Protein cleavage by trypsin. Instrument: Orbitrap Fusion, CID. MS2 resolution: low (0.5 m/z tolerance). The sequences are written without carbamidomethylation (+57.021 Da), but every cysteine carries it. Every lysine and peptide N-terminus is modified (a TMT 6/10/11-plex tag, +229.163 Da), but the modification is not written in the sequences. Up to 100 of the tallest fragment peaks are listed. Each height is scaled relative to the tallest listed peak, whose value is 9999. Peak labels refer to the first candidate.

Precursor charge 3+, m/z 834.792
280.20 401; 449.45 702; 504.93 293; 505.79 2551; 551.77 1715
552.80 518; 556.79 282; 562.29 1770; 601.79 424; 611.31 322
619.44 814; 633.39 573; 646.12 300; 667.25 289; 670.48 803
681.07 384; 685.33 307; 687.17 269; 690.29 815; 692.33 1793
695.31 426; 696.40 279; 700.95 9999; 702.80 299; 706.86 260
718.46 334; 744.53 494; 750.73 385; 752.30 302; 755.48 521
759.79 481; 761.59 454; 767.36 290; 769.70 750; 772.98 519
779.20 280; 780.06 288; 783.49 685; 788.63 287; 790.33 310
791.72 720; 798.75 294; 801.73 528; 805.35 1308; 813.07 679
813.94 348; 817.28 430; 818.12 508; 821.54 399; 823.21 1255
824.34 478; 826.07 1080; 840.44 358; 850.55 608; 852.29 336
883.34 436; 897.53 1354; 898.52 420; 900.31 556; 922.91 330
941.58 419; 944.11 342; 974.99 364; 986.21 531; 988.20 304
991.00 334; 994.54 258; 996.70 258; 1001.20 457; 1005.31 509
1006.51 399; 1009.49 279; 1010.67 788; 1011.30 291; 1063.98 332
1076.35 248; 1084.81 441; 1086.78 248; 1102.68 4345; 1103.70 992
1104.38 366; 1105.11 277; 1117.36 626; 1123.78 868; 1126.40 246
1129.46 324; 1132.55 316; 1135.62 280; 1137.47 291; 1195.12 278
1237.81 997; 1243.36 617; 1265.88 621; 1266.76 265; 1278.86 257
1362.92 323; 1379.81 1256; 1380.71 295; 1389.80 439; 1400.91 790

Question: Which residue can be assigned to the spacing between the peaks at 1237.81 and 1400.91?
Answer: Gap 163.10: tyrosine (Y), residue mass 163.06.

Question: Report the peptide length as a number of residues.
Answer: Peptide length = 20 residues.

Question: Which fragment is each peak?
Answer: 700.95 (b10^2) | 1102.68 (y10) | 505.79 (b7^2) | 692.33 (y6) | 551.77 (y10^2) | 897.53 (b6) | 805.35 (y7) | 1379.81 (y12) | 1237.81 (b9) | 1103.70 (y10+i) | 1123.78 (b8) | 690.29 (y12^2) | 619.44 (b9^2) | 670.48 (b4) | 1400.91 (b10) | 1010.67 (b7) | 783.49 (b5) | 633.39 (y11^2) | 898.52 (b6+i) | 1380.71 (y12+i)

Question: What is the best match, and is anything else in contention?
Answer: ETPLLNLINYPSLICTNAAR - near certain, 99%

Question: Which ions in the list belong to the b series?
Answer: b4, b5, b6, b7, b8, b9 and b10.

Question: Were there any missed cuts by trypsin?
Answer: Count: 0.